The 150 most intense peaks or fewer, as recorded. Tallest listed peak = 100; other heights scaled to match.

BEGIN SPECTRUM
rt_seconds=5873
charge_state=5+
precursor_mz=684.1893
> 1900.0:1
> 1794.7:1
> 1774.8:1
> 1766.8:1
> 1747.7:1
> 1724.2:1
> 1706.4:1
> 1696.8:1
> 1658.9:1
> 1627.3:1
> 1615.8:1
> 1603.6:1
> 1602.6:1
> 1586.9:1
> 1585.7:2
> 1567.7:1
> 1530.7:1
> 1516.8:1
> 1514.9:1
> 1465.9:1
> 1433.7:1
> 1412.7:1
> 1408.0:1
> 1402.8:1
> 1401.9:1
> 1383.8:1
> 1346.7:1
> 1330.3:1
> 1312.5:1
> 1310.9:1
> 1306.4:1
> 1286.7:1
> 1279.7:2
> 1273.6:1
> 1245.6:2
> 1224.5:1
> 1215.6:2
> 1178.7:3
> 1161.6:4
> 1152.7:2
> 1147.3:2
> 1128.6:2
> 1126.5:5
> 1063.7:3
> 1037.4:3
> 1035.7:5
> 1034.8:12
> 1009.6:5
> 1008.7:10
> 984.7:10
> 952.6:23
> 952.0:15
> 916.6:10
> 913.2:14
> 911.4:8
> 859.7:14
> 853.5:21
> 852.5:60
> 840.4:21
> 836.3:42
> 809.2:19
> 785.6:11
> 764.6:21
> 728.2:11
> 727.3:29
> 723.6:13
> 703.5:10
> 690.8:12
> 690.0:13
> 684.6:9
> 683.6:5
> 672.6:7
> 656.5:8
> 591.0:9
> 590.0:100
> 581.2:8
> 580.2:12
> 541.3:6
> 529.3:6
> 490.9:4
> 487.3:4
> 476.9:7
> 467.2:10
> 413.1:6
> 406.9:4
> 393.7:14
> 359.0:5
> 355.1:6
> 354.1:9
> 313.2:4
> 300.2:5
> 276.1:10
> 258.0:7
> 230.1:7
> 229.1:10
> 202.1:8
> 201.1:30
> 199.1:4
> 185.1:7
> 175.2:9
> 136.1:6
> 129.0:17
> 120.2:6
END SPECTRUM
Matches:
1. TDHILFIASGAFQIAKPSDLIPELQGRLPIR - firm, 99%
Mods: none; Molecular formula: C157H254N42O43; Explained intensity: 53%; Order taken from the database: T1-H3, S9-A11, P17-I21, L24-I30
Interpreted peaks: 120.2 immonium F | 175.2 y1 | 199.1 b2-H2O | 354.1 b3 | 467.2 b4 | 476.9 y8++ | 541.3 y9++ | 580.2 b5 | 590.0 y10++ | 727.3 b6 | 728.2 b6 isotope | 764.6 y20+++ | 836.3 y23+++ | 840.4 b7 | 852.5 y15++ | 859.7 y24+++ | 911.4 b8 | 916.6 y16++ | 952.0 y17++ | 952.6 y8 | 1008.7 y18++ | 1037.4 b10-H2O | 1126.5 b11 | 1161.6 y10-NH3 | 1178.7 y10 | 1273.6 b12

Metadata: For digestion, trypsin was used. Fragment spectra were generated by HCD and measured on Orbitrap Fusion. Fragment m/z values are accurate only to about 0.5.